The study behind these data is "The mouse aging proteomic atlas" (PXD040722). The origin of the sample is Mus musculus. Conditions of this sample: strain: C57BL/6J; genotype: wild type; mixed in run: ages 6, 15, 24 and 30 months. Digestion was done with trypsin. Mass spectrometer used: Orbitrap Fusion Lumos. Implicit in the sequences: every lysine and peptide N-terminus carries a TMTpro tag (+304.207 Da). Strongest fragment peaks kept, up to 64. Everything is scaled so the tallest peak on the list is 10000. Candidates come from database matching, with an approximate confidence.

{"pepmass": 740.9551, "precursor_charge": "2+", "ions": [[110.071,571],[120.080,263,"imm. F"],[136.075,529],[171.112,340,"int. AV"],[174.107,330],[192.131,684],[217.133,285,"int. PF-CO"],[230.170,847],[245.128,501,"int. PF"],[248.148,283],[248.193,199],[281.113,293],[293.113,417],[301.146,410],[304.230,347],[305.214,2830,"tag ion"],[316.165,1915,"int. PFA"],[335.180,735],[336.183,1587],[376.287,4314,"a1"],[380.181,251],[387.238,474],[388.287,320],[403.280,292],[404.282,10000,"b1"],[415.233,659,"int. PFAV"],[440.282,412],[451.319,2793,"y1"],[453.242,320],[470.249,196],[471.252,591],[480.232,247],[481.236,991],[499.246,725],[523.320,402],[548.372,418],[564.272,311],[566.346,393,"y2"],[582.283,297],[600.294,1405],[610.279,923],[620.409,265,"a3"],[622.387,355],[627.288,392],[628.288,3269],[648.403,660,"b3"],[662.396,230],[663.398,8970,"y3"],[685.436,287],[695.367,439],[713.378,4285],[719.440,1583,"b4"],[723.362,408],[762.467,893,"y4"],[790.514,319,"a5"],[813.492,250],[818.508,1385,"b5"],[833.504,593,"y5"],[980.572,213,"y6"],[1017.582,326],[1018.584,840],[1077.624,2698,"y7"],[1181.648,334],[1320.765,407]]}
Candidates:
1. VPFAVPDK 0.99
Modifications: only the fixed ones
Error: +0.7 ppm
Cleavages seen: 7 of 7
Order not fixed by the main ion series: none